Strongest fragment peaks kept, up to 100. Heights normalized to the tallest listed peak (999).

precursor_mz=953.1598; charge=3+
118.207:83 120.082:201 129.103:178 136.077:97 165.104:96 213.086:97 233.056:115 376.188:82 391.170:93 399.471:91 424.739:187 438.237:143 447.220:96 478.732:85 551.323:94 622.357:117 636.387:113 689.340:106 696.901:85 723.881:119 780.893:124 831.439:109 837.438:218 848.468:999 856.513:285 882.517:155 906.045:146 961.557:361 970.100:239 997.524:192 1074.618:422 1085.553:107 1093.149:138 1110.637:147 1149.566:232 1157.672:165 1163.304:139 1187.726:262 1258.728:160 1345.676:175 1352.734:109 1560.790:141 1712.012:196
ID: FQDALKQQGMTEQELLDFLALYQK
Match confidence: good
PTMs: none
Calculated mass: 2856.4368 Da
Error: +7.3 ppm
Intensity explained: 23%
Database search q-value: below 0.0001
Peak assignments: 120.082: imm F; 129.103: y1-H2O; 136.077: imm Y; 391.170: b3; 438.237: y3; 551.323: y4; 622.357: y5; 689.340: b12++; 831.439: b7; 882.517: y7; 997.524: y8; 1110.637: y9; 1352.734: y11

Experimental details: Sampled organism(s): Acididesulfobacillus acetoxydans. Sample conditions: strain: DSM 29876; material: cells; medium: anoxic basal medium with glycerol and yeast extract; time: mid-exponential phase; treatment: nitrate as electron acceptor (20 mM nitrate). Protein digestion was performed with trypsin. For these measurements the instrument was Orbitrap Exploris 480 and fragmentation was done by HCD.